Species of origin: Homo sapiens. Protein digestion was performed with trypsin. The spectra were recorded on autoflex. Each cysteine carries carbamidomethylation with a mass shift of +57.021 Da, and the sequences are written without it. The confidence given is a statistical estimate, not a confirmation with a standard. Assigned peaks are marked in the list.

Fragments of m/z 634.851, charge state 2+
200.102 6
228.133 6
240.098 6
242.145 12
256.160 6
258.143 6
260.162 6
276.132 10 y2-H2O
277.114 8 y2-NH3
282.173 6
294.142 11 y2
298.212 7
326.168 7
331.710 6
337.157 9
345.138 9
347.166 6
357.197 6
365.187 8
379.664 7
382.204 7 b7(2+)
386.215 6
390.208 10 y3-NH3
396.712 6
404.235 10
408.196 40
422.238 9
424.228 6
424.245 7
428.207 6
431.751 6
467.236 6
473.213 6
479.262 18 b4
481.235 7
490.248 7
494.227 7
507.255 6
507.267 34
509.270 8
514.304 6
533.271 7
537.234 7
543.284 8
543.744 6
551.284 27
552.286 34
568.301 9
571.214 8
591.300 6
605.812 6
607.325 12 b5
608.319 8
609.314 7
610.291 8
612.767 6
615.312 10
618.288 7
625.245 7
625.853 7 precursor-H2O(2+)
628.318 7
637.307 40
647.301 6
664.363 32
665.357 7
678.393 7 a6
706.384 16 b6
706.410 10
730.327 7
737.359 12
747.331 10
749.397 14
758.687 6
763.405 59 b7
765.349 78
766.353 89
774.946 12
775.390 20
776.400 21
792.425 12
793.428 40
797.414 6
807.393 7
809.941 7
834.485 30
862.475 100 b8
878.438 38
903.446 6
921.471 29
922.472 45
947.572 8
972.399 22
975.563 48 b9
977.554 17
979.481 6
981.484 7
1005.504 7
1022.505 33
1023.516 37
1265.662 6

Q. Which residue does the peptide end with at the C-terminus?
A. F = phenylalanine.

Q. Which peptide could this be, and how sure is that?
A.
1. LLHDQVGVIQF, 0.99